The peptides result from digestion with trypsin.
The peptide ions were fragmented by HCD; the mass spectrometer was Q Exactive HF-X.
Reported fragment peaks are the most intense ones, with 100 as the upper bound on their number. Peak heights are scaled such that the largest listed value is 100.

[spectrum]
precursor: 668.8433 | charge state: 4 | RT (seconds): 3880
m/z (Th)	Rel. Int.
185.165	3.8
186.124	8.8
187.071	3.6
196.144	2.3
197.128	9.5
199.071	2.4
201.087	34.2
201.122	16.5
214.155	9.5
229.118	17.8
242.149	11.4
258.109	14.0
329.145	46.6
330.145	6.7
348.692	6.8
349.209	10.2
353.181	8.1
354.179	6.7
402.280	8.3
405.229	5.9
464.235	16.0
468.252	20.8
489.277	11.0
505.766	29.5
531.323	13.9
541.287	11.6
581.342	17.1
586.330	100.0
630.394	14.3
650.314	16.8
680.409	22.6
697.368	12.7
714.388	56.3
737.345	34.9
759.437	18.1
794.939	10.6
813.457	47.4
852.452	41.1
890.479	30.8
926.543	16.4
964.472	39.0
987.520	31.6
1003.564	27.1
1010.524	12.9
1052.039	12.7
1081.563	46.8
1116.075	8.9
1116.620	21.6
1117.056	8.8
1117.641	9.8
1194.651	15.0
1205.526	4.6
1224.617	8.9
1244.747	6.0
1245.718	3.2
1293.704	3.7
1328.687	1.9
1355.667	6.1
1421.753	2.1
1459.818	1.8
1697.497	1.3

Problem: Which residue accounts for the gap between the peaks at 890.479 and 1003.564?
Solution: A gap of 113.085 fits leucine or isoleucine (L/I), residue mass 113.084.

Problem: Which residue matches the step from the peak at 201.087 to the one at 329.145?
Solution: The gap equals 128.058 and corresponds to glutamine (Q), which has a residue mass of 128.059.

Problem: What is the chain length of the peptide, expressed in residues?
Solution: Residue count: 24.

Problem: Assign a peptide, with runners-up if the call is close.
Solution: AEQLGAEGNVDESQKILMEVEKVR
P(correct): 0.99

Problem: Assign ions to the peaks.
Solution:
m/z 201.087: b2+
m/z 242.149: LGA internal
m/z 258.109: GAE internal
m/z 329.145: b3+
m/z 402.280: y3+
m/z 531.323: y4+
m/z 630.394: y5+
m/z 759.437: y6+
m/z 794.939: y13++
m/z 852.452: y14++
m/z 890.479: y7+
m/z 987.520: y17++
m/z 1003.564: y8+
m/z 1052.039: y18++
m/z 1116.075: y20++
m/z 1244.747: y10+
m/z 1459.818: y12+
Likely interfering peptide: IDASKNEEDEGKMFIGGLSWDTTK (4+), giving b2+ 229.118, y3+ 349.209, y4+ 464.235, y5+ 650.314, y6+ 737.345, y9+ 964.472, y12+ 1355.667